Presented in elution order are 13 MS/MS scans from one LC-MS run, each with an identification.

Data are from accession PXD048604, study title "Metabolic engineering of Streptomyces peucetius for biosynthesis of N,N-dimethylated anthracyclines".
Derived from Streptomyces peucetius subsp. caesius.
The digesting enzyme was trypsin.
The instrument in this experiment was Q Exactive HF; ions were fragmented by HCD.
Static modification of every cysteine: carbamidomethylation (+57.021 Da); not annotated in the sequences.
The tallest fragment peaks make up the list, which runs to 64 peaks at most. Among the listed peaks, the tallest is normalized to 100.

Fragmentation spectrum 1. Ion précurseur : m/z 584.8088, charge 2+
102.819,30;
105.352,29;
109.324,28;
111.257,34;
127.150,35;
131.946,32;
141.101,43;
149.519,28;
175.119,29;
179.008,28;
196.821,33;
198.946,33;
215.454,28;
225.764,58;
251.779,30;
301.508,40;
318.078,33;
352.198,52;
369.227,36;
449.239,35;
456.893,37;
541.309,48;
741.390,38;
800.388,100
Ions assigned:
y1 175.119
y3 369.227
y5 541.309
y7 741.390
b8 800.388
y3-NH3 352.198
Candidate: AAERAETAPPR (0.90)
Mods: none
Formula: C48H81N17O17
Share of listed intensity explained: 33%
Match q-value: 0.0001
Organism: Streptomyces peucetius

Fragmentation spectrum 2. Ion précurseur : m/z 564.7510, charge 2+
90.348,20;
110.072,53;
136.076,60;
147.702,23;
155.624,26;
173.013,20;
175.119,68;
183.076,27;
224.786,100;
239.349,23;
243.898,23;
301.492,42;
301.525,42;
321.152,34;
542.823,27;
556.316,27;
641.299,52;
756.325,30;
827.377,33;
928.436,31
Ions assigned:
y1 175.119
y5 641.299
y5^2 321.152
y6 756.325
b2-H2O 183.076
immonium H 110.072
Candidate: [+42.0106]-SATADHAEER (0.90)
Mods: acetylation on the N-terminus
Formula: C44H69N15O20
Share of listed intensity explained: 35%
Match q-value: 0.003
Organism: Streptomyces peucetius

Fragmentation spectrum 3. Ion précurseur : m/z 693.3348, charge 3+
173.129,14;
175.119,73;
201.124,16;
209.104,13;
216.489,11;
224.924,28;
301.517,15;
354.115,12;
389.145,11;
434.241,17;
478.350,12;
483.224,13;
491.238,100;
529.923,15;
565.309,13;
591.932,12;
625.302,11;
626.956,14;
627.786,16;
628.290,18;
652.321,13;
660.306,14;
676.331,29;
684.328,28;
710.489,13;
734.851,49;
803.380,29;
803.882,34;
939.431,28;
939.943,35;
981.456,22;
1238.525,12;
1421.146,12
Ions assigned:
y1 175.119
y8^2 491.238
y11^2 627.786
y12^2 684.328
y13^2 734.851
y14^2 803.380
y17^2 939.431
y18^3 660.306
b2 201.124
a2 173.129
AH internal 209.104
y11^2 13C 628.290
y14^2 13C 803.882
Candidate: VTSNAHTLTGDGQAACYRR (0.90)
Mods: only the fixed ones
Formula: C84H136N30O30S
Share of listed intensity explained: 57%
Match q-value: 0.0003
Organism: Streptomyces peucetius

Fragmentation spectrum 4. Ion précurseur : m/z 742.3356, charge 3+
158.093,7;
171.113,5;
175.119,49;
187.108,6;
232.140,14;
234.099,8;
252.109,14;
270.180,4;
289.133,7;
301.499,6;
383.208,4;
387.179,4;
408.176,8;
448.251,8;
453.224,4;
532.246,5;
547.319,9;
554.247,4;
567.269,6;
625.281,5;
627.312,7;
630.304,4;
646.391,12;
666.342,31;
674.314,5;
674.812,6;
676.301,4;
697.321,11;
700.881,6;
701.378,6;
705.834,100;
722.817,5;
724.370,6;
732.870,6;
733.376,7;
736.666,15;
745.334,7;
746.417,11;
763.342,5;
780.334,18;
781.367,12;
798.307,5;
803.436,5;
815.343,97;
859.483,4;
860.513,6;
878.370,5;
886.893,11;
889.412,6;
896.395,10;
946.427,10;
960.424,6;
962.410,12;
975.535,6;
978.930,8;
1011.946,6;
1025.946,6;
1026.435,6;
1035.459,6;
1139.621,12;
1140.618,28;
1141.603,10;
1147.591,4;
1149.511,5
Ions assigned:
y1 175.119
y3 453.224
y4 567.269
y5 666.342
y6 781.367
y7 896.395
y11^2 705.834
y12^2 763.342
b3 252.109
b7 815.343
b7^2 408.176
b8 962.410
b12^2 722.817
b13^2 780.334
b15^2 886.893
b16^2 960.424
b17^2 1025.946
y1-NH3 158.093
y2-NH3 289.133
y7-H2O 878.370
y8-NH3 1035.459
y9-NH3 1149.511
y11-NH3^2 697.321
y15-NH3^2 978.930
b3-H2O 234.099
b5-NH3 554.247
b7-NH3 798.307
precursor-NH3^3 736.666
Candidate: GGHYREDFPNRDDVNFMR (0.99)
Mods: none
Formula: C95H137N31O30S
Share of listed intensity explained: 65%
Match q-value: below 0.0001
Organism: Streptomyces peucetius

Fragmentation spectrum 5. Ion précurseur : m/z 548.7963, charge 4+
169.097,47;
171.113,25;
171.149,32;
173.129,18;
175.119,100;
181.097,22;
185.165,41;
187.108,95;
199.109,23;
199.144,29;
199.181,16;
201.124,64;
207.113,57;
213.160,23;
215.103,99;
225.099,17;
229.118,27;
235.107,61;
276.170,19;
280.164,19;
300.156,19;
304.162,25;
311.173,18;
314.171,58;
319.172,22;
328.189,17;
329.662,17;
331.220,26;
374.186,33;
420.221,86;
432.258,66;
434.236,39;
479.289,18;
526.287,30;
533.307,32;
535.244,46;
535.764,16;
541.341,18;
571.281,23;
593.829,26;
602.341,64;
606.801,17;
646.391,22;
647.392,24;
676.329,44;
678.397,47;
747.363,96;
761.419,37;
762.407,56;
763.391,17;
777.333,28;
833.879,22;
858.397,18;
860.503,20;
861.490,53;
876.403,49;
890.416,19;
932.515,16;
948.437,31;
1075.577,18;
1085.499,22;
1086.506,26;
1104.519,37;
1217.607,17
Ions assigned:
y1 175.119
y2 304.162
y3 432.258
y5 676.329
y6 747.363
y6^2 374.186
y7 876.403
y9 1104.519
y10 1217.607
b5 541.341
b6 678.397
b11^2 602.341
y5-H2O^2 329.662
y7-H2O 858.397
y9-H2O 1086.506
b2-NH3 169.097
b11-NH3^2 593.829
GEL internal 300.156
IEA internal 314.171
VID internal 328.189
PTVID internal 526.287
Candidate: KGELIHPTVIDIEAEDKER (0.99)
Mods: none
Formula: C95H158N26O33
Share of listed intensity explained: 38%
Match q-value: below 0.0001

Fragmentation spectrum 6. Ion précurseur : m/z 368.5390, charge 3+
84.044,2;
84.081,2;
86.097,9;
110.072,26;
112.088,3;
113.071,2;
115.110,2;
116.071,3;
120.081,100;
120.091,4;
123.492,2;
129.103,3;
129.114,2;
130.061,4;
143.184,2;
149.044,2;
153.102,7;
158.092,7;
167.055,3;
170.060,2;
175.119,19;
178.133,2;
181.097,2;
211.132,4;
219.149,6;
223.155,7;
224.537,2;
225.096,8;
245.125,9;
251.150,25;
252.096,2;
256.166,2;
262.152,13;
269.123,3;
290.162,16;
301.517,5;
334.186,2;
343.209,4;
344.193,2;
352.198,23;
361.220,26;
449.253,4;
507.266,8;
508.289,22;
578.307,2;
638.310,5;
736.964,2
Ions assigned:
y1 175.119
y2 262.152
y3 361.220
y4 508.289
b2 251.150
b3 352.198
b4 449.253
y1-NH3 158.092
y2-NH3 245.125
y3-H2O 343.209
y3-NH3 344.193
b3-H2O 334.186
b5-H2O 578.307
a2 223.155
immonium L/I 86.097
immonium H 110.072
immonium R-NH3 112.088
immonium F 120.081
immonium R 129.114
Candidate: HLTPFFVSR (0.99)
Mods: none
Formula: C53H78N14O12
Share of listed intensity explained: 74%
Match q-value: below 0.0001
Organism: Streptomyces peucetius

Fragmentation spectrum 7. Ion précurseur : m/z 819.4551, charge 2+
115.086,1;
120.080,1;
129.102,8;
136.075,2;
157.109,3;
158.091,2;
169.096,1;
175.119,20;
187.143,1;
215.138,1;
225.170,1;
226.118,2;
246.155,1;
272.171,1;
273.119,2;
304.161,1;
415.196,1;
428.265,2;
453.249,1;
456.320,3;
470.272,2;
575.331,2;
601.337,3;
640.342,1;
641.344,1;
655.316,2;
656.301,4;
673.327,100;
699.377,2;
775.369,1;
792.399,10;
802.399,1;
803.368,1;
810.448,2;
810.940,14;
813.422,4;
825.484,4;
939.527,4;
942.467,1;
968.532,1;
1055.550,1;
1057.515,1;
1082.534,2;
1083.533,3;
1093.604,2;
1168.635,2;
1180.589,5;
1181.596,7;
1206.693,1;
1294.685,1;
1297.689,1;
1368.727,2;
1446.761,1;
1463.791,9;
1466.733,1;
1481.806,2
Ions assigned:
y1 175.119
y7 699.377
y8 813.422
y9 942.467
y10 1055.550
y11 1168.635
y12 1297.689
y13 1368.727
y14 1481.806
b4 470.272
b7 825.484
b8 939.527
b10 1093.604
b11 1206.693
b14 1463.791
y1-H2O 157.109
y1-NH3 158.091
y2-NH3 273.119
y4-NH3 415.196
y12-H2O^2 640.342
b4-NH3 453.249
b14-NH3 1446.761
precursor-H2O^2 810.448
precursor-NH3^2 810.940
Candidate: RIAELLENPGIAADR (0.99)
Mods: none
Formula: C70H120N22O23
Share of listed intensity explained: 33%
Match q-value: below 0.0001
Organism: Streptomyces peucetius

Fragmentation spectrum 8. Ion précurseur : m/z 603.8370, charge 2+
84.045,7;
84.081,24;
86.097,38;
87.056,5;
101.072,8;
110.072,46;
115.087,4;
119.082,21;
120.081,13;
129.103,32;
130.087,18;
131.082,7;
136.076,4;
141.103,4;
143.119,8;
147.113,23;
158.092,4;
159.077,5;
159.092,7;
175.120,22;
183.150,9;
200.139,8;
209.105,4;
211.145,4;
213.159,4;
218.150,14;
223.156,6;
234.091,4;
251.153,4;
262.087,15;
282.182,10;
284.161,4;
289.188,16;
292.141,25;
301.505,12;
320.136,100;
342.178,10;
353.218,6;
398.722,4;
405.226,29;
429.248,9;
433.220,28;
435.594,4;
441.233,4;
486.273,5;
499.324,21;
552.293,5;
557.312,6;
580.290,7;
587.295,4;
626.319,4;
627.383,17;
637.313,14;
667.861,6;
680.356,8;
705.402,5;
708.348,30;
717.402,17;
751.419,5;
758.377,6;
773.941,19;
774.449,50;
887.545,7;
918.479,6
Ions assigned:
y1 147.113
y2 218.150
y3 289.188
y5 499.324
y7 627.383
y8 774.449
y9 887.545
b3 320.136
b4 433.220
b5 580.290
b6 637.313
b7 708.348
b9 918.479
y1-H2O 129.103
y1-NH3 130.087
y2-H2O 200.139
a1 84.045
a3 292.141
a4 405.226
a5 552.293
a7 680.356
PI-CO internal 183.150
AH internal 209.105
PI internal 211.145
HI-CO internal 223.156
HI internal 251.153
API internal 282.182
APIA internal 353.218
immonium K-NH3 84.081
immonium L/I 86.097
immonium Q 101.072
immonium H 110.072
immonium F 120.081
Candidate: [-17.0265]-QAHIFGAPIAAK (0.99)
Mods: cyclisation to pyroglutamate on the N-terminus
Formula: C57H87N15O14
Share of listed intensity explained: 73%
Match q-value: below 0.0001

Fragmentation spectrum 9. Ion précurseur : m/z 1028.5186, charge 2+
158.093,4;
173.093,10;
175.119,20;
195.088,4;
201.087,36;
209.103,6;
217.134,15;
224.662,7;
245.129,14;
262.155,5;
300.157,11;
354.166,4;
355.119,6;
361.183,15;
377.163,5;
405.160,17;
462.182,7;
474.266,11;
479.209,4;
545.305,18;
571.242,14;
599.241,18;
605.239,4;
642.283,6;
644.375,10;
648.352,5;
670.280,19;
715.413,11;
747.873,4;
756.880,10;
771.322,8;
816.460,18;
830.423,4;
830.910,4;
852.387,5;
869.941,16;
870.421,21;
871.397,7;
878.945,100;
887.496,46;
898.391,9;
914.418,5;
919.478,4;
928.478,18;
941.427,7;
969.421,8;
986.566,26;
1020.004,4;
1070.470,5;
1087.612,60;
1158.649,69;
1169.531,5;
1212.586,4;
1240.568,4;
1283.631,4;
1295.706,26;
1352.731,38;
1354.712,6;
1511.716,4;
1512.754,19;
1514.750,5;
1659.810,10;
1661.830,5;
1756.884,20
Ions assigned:
y1 175.119
y3 361.183
y4 474.266
y5 545.305
y6 644.375
y7 715.413
y8 816.460
y9 887.496
y10 986.566
y11 1087.612
y12 1158.649
y13 1295.706
y13^2 648.352
y14 1352.731
y15 1512.754
y15^2 756.880
y16 1659.810
y16^2 830.423
y17 1756.884
y17^2 878.945
y18^2 928.478
b2 201.087
b3 300.157
b8 898.391
b9 969.421
b10 1070.470
b11 1169.531
b12 1240.568
b15 1511.716
y1-NH3 158.093
y15-H2O^2 747.873
y17-H2O^2 869.941
y17-NH3^2 870.421
y18-H2O^2 919.478
a2 173.093
a9 941.427
a12 1212.586
precursor-NH3^2 1020.004
GH internal 195.088
HA internal 209.103
PF-CO internal 217.134
PF internal 245.129
CGH internal 355.119
PFC internal 405.160
PFCG internal 462.182
PFCGH internal 599.241
PFCGHA internal 670.280
Candidate: AEVPFCGHATVATAVALGER (0.99)
Mods: only the fixed ones
Formula: C89H142N26O28S
Share of listed intensity explained: 89%
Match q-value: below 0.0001
Organism: Streptomyces peucetius

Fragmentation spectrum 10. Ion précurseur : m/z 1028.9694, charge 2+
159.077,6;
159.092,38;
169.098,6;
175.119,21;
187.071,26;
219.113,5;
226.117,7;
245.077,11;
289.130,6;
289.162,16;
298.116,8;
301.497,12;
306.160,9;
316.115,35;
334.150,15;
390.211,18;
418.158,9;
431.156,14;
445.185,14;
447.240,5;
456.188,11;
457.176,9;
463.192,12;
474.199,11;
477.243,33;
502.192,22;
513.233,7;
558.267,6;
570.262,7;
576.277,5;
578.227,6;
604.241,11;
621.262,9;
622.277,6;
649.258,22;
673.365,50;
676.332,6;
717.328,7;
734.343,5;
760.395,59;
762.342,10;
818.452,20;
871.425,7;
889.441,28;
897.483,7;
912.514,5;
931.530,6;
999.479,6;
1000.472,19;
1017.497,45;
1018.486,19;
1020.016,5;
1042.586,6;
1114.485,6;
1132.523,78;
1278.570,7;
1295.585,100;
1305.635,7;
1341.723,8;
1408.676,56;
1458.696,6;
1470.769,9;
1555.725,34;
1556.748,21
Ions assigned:
y1 175.119
y3 289.162
y4 390.211
y5 477.243
y7 673.365
y8 760.395
y9 889.441
y10 1017.497
y11 1132.523
y12 1295.585
y13 1408.676
y14 1555.725
y15^2 871.425
b2 187.071
b3 316.115
b4 502.192
b5 649.258
b6 762.342
y10-H2O 999.479
y10-NH3 1000.472
y12-NH3 1278.570
a2 159.077
a4 474.199
DE internal 245.077
DEW internal 431.156
WFL internal 447.240
DEWF internal 578.227
immonium W 159.092
Candidate: ADEWFLYDQESPVSTGGR (0.99)
Mods: none
Formula: C91H129N23O32
Share of listed intensity explained: 71%
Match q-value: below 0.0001

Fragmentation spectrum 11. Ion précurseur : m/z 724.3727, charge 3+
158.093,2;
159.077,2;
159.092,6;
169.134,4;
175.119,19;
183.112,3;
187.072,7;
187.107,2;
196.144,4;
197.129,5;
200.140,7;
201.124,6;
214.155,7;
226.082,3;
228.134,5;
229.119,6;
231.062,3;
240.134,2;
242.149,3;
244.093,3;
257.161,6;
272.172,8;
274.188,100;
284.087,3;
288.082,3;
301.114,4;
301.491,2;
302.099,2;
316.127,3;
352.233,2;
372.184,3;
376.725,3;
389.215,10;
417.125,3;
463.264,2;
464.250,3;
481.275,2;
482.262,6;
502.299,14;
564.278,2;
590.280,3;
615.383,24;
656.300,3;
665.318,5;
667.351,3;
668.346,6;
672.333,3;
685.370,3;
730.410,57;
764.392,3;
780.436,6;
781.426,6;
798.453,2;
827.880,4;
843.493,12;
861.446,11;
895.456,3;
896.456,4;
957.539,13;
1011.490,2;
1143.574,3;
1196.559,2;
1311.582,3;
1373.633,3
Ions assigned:
y1 175.119
y2 274.188
y3 389.215
y4 502.299
y5 615.383
y6 730.410
y7 843.493
y8 957.539
b2 242.149
b5 685.370
b6 798.453
y1-NH3 158.093
y2-NH3 257.161
y3-NH3 372.184
b3-H2O 352.233
b4-H2O 481.275
b4-NH3 482.262
b5-H2O 667.351
b5-NH3 668.346
b6-H2O 780.436
b6-NH3 781.426
b7-NH3 896.456
b10-H2O 1196.559
b11-NH3 1311.582
b11-NH3^2 656.300
a2 214.155
GE-CO internal 159.077
GE internal 187.072
NI-CO internal 200.140
ID-CO internal 201.124
EN-H2O internal 226.082
NI internal 228.134
ID internal 229.119
DD internal 231.062
EN internal 244.093
DGE-H2O internal 284.087
DDG internal 288.082
GEN internal 301.114
DGE internal 302.099
EW internal 316.127
DDGE internal 417.125
immonium W 159.092
Candidate: QLKEWIDDGENIDIIDVR (0.99)
Mods: none
Formula: C95H151N25O33
Share of listed intensity explained: 83%
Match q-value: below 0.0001
Organism: Streptomyces peucetius

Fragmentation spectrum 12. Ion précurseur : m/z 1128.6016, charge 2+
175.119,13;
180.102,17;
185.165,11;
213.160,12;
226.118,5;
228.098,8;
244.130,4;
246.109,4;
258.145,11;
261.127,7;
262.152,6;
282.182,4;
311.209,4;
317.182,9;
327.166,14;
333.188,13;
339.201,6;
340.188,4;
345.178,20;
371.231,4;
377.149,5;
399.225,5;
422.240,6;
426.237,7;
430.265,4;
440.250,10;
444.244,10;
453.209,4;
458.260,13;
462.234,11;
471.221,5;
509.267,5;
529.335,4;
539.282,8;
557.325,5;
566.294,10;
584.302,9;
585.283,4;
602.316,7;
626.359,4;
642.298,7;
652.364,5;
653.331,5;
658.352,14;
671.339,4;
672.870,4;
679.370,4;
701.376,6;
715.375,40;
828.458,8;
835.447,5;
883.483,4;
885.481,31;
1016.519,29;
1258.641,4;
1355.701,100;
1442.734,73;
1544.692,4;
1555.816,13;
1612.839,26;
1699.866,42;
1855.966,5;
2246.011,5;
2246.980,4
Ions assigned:
y1 175.119
y2 262.152
y3 333.188
y4 462.234
y6 658.352
y7 715.375
y8 828.458
y9 885.481
y10 1016.519
y12 1258.641
y13 1355.701
y14 1442.734
y15 1555.816
y16 1612.839
y17 1699.866
y19 1855.966
b2 213.160
b5 458.260
b6 557.325
b3-H2O 282.182
b5-H2O 440.250
b10-H2O 883.483
a2 185.165
a5 430.265
a6 529.335
GVS-H2O internal 226.118
STG-H2O internal 228.098
GVS internal 244.130
STG internal 246.109
TGV internal 258.145
PEI internal 340.188
VSTG internal 345.178
Candidate: IVSTGVSGLSPEIMGLGPVEASR (0.99)
Mods: none
Formula: C97H166N26O33S
Share of listed intensity explained: 73%
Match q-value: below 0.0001

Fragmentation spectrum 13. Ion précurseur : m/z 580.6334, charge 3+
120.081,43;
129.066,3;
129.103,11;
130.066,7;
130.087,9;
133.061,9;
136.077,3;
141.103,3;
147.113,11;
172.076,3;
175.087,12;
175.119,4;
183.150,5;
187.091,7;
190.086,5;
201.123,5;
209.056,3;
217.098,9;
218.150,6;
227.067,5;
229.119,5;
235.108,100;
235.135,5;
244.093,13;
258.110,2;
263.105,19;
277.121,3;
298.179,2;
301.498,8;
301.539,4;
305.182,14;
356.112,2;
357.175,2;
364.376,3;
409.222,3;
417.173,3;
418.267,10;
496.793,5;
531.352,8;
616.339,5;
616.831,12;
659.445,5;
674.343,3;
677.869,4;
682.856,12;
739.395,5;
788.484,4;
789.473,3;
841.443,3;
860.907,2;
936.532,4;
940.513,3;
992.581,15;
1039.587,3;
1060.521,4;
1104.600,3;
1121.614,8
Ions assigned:
y1 147.113
y2 218.150
y3 305.182
y4 418.267
y5 531.352
y6 659.445
y7 788.484
y9 992.581
y9^2 496.793
y10 1121.614
y12^2 682.856
y13^2 739.395
b2 263.105
y1-H2O 129.103
y1-NH3 130.087
y2-NH3 201.123
y10-NH3 1104.600
y11-H2O^2 616.339
y11-NH3^2 616.831
y12-NH3^2 674.343
a2 235.108
ID internal 229.119
DQ internal 244.093
QE internal 258.110
FE internal 277.121
IDQ internal 357.175
immonium F 120.081
Candidate: DFIDQEGFEKLLSAK (0.99)
Mods: none
Formula: C79H122N18O26
Share of listed intensity explained: 72%
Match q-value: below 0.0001
Organism: Streptomyces peucetius